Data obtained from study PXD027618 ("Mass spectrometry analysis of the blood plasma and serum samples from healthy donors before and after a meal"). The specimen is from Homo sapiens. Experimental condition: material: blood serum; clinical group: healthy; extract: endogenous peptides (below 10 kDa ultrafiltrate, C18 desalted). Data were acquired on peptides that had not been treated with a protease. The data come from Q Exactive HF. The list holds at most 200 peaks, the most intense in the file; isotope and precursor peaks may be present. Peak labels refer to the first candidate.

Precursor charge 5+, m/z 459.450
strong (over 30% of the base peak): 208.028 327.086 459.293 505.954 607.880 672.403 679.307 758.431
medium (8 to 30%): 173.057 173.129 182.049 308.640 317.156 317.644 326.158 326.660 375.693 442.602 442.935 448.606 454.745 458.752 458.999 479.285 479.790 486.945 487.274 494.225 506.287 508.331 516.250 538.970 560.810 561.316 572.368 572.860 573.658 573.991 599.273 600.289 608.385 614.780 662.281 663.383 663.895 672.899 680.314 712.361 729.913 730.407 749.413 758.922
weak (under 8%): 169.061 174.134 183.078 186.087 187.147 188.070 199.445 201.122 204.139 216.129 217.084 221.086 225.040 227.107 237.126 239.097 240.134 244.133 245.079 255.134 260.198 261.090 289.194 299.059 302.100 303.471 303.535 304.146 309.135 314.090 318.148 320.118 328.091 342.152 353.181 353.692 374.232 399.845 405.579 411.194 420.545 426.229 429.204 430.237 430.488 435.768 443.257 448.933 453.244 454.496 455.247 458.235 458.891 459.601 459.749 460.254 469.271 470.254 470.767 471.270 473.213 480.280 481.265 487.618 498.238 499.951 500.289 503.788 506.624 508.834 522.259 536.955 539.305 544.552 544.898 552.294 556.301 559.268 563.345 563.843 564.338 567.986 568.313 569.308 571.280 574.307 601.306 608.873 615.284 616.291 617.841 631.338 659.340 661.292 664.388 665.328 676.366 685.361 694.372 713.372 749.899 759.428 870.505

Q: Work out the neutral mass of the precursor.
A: 2292.214 Da [(m/z − 1.00728) × 5].

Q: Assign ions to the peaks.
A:
b2-NH3: 169.061
b2: 186.087
y2: 260.198
internal-GDE: 302.100
b4-H2O: 411.194
b4: 429.204
y12^3+: 448.606
y13^3+: 486.945
y13^3+ isotope: 487.274
internal-KDSY: 494.225
b5-H2O: 498.238
y14^3+: 505.954
y14^3+ isotope: 506.287
y14^3+ 2nd isotope: 506.624
y9^2+: 508.331
y9^2+ isotope: 508.834
b5: 516.250
y15^3+: 538.970
y15^3+ isotope: 539.305
y10-NH3^2+: 563.843
y10^2+: 572.368
y11^2+: 607.880
y11^2+ isotope: 608.385
b6-H2O: 661.292
b6-NH3: 662.281
y12-NH3^2+: 663.895
y12^2+: 672.403
y12^2+ isotope: 672.899
b6: 679.307
b6 isotope: 680.314
y13^2+: 729.913
y14-H2O^2+: 749.413
y14^2+: 758.431

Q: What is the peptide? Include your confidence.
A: GQKDSYVGDEAQSKRGILTLK (0.99)